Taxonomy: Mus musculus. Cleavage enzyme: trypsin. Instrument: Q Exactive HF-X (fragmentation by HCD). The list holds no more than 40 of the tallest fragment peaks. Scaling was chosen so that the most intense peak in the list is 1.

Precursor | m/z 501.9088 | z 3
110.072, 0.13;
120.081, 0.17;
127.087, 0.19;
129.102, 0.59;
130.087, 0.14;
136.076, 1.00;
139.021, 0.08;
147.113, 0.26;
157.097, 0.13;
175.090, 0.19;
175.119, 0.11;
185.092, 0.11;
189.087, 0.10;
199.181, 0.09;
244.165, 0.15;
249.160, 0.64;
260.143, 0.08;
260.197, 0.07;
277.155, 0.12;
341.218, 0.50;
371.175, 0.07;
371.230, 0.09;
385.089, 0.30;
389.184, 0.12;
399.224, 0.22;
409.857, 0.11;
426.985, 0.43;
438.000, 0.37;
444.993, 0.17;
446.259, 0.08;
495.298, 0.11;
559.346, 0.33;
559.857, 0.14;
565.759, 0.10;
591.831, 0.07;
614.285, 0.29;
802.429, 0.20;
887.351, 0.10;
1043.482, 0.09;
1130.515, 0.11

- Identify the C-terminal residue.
  Lysine, symbol K.

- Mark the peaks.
  147.113 y1 +K; 244.165 y2 +P; 341.218 y3 +P; 1043.482 y9; 1130.515 y10 +S; 565.759 y10^2; 614.285 y11^2 +P; 409.857 y11^3; 277.155 b2 +YL; 129.102 y1-18; 130.087 y1-17; 249.160 a2; 157.097 int PS-28; 185.092 int PS; 110.072 imm. H; 120.081 imm. F; 136.076 imm. Y

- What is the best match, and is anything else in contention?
  YLPSSDEFSHPPK, very strong